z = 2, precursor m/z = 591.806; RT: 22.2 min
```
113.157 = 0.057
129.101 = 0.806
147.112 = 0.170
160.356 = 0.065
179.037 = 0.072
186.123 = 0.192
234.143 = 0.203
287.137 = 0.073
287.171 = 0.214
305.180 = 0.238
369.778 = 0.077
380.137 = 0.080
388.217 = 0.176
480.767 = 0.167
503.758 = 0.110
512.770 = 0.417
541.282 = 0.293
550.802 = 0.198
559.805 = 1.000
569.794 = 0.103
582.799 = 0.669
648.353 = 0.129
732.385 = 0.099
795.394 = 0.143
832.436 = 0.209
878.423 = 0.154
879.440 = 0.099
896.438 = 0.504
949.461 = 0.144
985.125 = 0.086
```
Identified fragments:
147.112	y1 +K
234.143	y2 +S
305.180	y3 +A
648.353	y6 +TIE
795.394	y7 +M[+15.9949]
896.438	y8 +T
512.770	y9(2+) +K
541.282	y10(2+) +G
287.171	b3 +TGK
388.217	b4 +T
878.423	b8
949.461	b9 +A
129.101	y1-H2O
832.436	y8-CH4SO
480.767	y9-CH4SO(2+)
503.758	y9-H2O(2+)
559.805	precursor-CH4SO(2+)
582.799	precursor-H2O(2+)
186.123	internal GK
Putative peptide: TGKTM[+15.9949]TIEASK
Probability: 99%
Other candidates: nothing close
Calculated mass: 1181.5962 Da; Share of listed intensity explained: 85%; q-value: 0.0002; Source protein: DNA-binding protein HU-beta (ABID13_002182, A0A3E2V3P2); Position in protein: 65-75; Organism: Enterocloster citroniae; Stretches of unproven order: T6-E8

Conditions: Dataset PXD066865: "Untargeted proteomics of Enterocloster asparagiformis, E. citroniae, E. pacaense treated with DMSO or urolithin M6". Conditions of this sample: material: cell lysate; treatment: vehicle (DMSO); time: 4 h. The protein sample was treated with trypsin for digestion. Analysis was carried out on Orbitrap Fusion.